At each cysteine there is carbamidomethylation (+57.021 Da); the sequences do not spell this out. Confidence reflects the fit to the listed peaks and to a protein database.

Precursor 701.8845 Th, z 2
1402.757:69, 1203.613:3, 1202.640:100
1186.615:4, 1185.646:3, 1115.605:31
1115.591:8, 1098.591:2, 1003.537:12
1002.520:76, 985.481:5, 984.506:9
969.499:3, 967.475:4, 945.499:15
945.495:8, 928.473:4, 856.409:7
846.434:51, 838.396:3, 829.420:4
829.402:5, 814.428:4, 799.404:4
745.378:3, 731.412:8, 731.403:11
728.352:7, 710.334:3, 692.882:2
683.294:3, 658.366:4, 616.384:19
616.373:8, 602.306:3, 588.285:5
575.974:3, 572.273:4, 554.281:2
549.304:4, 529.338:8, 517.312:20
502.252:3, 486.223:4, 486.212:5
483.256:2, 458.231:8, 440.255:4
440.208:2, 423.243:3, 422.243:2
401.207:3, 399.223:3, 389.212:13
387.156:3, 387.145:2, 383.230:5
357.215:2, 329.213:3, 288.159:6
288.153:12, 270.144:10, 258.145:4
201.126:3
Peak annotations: no assignments
ID: no confident match
Precursor neutral mass: 1401.754 Da

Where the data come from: This one is from Chryseobacterium nematophagum. The study asks how Rhs toxin complexes (RtnA, RtnB, RtnC) of Chryseobacterium nematophagum are secreted and whether secretion depends on the type IX secretion system. Culture supernatant proteins (secretomes) from wild type and a T9SS mutant were compared by label-free proteomics, three replicates each. Experimental condition: material: culture supernatant (secreted proteins); genotype: wild type; time: overnight culture; extract: TCA precipitation. The proteins had been digested by trypsin. Which instrument? timsTOF HT.